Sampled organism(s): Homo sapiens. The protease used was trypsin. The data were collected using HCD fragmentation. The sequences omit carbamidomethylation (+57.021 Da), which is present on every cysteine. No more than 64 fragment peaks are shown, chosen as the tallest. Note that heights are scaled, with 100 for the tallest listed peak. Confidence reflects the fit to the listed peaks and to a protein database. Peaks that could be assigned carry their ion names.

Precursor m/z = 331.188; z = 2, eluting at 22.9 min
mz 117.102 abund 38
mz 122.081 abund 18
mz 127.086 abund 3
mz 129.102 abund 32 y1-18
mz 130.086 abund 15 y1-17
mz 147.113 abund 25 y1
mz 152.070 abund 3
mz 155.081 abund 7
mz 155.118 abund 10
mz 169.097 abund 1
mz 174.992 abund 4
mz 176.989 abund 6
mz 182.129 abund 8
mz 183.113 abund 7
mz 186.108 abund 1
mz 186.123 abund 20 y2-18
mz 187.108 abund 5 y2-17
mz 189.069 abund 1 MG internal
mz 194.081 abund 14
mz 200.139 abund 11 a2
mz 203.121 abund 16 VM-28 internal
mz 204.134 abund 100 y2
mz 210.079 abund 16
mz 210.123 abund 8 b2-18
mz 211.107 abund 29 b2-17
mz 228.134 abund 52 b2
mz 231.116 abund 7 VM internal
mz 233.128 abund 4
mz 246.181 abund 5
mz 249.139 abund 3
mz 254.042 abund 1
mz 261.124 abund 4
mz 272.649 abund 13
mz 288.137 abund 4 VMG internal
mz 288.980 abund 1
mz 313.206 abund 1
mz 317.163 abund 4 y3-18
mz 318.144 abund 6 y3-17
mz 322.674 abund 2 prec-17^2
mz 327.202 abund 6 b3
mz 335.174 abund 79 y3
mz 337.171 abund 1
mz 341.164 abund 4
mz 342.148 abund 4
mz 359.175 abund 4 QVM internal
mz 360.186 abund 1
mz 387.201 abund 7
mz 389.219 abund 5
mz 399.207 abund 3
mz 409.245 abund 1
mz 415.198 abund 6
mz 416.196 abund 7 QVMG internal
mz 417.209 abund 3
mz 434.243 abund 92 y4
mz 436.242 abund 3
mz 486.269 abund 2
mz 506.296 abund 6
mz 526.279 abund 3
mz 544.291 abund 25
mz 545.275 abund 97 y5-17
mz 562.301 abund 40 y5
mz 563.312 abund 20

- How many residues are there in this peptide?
  Residues: 6.

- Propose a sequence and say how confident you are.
  VQVMGK
Match probability: 0.99

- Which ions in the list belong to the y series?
  y1, y2, y3, y4 and y5.